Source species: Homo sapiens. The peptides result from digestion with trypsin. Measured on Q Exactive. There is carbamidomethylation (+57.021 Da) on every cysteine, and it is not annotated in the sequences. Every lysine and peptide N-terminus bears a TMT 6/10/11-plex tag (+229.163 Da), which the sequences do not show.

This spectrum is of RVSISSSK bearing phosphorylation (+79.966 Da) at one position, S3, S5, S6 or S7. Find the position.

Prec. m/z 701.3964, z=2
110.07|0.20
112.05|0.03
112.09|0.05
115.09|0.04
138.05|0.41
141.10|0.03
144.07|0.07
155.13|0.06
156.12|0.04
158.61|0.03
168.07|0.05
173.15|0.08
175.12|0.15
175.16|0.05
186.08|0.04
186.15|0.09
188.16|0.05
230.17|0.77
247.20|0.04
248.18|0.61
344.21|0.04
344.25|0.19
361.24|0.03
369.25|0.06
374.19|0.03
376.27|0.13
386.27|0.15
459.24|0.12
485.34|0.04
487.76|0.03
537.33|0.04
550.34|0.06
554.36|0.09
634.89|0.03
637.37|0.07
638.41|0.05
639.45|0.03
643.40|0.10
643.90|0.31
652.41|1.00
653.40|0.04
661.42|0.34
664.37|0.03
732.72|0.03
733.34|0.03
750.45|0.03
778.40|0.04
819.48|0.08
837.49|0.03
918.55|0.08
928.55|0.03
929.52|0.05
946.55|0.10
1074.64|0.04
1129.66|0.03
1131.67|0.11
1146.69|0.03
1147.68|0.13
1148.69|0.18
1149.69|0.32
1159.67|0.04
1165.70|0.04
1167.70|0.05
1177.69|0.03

The peptide is RVS[Phospho]ISSSK, with the modification on S3. Fits S3, not S5: y4 at 637.37 and y5 at 750.45. There is a fit between y3 at 550.34, y4 at 637.37 and y5 at 750.45 and S3, and none between y3 at 550.34, y4 at 637.37 and y5 at 750.45 and S6. Supporting ion data: y3 at 550.34, y4 at 637.37 and y5 at 750.45. Fit: S3, not S7.

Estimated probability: 99%
Fragment ions: 112.09: Imm-R-NH3 | 230.17: tag ion | 376.27: y1 | 386.27: b1 | 459.24: y6++ | 485.34: b2 | 550.34: y3 | 554.36: b3-H3PO4 | 637.37: y4 | 652.41: prec-H3PO4++ | 750.45: y5 | 819.48: y6-H3PO4 | 918.55: y7-H3PO4 | 928.55: b7-H3PO4